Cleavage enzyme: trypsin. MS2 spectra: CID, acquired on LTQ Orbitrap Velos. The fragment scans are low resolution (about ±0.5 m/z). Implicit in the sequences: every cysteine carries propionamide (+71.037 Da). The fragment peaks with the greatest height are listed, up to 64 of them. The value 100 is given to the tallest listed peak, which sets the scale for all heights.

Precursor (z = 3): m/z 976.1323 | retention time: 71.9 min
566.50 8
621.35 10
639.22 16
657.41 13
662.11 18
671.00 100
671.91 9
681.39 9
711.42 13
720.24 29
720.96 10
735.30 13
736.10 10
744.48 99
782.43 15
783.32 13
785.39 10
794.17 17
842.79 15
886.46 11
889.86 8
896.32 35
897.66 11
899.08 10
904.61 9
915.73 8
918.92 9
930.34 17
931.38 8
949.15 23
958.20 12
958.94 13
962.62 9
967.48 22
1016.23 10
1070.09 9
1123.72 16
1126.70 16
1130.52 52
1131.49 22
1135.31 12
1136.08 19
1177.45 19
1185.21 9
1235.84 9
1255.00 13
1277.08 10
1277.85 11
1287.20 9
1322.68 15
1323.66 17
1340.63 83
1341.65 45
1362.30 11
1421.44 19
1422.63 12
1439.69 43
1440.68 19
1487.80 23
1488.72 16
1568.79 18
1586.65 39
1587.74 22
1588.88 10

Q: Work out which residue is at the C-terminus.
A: It is lysine (K).

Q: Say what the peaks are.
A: 671.00 [y12++ or b12++]; 744.48 [y13++]; 1340.63 [y12 or b12]; 1130.52 [y10]; 1439.69 [b13]; 1586.65 [b14 or y14]; 896.32 [y8]; 720.24 [b13++]; 1487.80 [y13]; 949.15 [y16++]; 967.48 [y9]; 1131.49 [y10 isotope]; 1177.45 [b11]; 1440.68 [b13 isotope]; 794.17 [y14++ or b14++]; 1323.66 [y12-NH3 or b12-NH3]; 1123.72 [b20++]; 1488.72 [y13 isotope]; 782.43 [y7]; 842.79 [b15++]; 1322.68 [y12-H2O or b12-H2O]; 711.42 [b13-H2O++]; 657.41 [b6]; 1362.30 [b24++]; 886.46 [b8]; 1016.23 [b18++]; 899.08 [b16++]; 1185.21 [y21++]; 1235.84 [y22++]; 681.39 [y6]

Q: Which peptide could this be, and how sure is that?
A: ELITTVNDSGM[Oxidation]YVFPIYANTDFQSGK - confident, 99%

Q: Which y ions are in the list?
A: y6, y7, y8, y9, y10, y13, y16, y21 and y22.

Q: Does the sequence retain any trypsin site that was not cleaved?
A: None present.